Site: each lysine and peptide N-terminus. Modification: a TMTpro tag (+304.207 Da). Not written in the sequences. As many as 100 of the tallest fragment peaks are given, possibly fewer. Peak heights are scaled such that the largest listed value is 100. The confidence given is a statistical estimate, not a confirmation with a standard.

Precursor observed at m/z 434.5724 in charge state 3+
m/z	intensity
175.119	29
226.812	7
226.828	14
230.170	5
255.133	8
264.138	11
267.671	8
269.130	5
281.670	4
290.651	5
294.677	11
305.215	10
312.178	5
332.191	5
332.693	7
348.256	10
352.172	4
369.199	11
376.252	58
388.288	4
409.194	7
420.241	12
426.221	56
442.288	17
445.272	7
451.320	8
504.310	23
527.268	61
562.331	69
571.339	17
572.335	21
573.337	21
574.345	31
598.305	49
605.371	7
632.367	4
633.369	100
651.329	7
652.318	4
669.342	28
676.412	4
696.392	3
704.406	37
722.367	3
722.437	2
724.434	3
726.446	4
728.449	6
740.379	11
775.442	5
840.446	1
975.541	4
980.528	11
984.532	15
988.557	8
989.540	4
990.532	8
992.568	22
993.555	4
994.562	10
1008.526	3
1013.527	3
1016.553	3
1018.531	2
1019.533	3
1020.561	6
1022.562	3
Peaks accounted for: y1 +R 175.119, y2 +H 312.178, y3 +G 369.199, y4 +G 426.221, y5 +T 527.268, y5(2+) 264.138, y6 +A 598.305, y7 +A 669.342, y8 +A 740.379, b1 +A 376.252, b2 +W 562.331, b3 +A 633.369, b4 +A 704.406, b5 +A 775.442, b8 +TGG 990.532, y3-NH3 352.172, y4-NH3 409.194, y5-H2O(2+) 255.133, y6-H2O(2+) 290.651, y7-H2O 651.329, y7-NH3 652.318, y8-H2O 722.367, a1 348.256, a3 605.371, a4 676.412, tag ion 305.215
Possible peptides:
1) AWAAATGGHR	99%
Modified residues: only the fixed ones
Order taken from the database: none

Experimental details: Cleaved with trypsin. Source instrument: Orbitrap Fusion Lumos.